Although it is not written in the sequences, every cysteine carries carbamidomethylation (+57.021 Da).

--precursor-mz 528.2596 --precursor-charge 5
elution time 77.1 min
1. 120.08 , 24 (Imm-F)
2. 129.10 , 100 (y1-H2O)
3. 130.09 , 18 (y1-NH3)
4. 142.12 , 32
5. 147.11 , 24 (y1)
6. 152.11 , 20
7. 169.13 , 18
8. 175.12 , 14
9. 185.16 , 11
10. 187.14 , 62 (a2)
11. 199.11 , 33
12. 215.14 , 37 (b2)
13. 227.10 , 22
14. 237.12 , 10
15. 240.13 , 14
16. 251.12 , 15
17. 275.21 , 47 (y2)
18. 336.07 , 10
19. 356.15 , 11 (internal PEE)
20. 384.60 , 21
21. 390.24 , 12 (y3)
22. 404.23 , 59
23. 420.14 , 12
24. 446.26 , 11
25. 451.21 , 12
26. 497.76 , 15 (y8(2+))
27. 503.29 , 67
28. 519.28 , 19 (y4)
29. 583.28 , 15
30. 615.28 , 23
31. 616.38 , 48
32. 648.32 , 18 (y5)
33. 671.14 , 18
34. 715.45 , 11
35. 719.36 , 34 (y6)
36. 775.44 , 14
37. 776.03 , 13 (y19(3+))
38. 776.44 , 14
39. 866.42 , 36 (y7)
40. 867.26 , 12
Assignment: LTPEEIERM[+15.9949]VNDAEKFAEEDKK
Confidence: 90%
PTMs: oxidation on M9; Chemical formula: C112H181N29O42S; Matched intensity: 47%; Cleavages seen: 10 of 21; Taxon: Homo sapiens; Precursor neutral mass: 2636.262 Da; Order not fixed by the main ion series: L1-T2, E4-E14

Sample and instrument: organism=Homo sapiens. Sample details: clinical group: histologically normal; time: fetal; material: liver; extract: basic reversed-phase peptide fractionation; method: basic reversed-phase fractionation, LTQ Orbitrap Elite; fraction: 08. Proteins were digested with trypsin. Note that fragmentation was by HCD.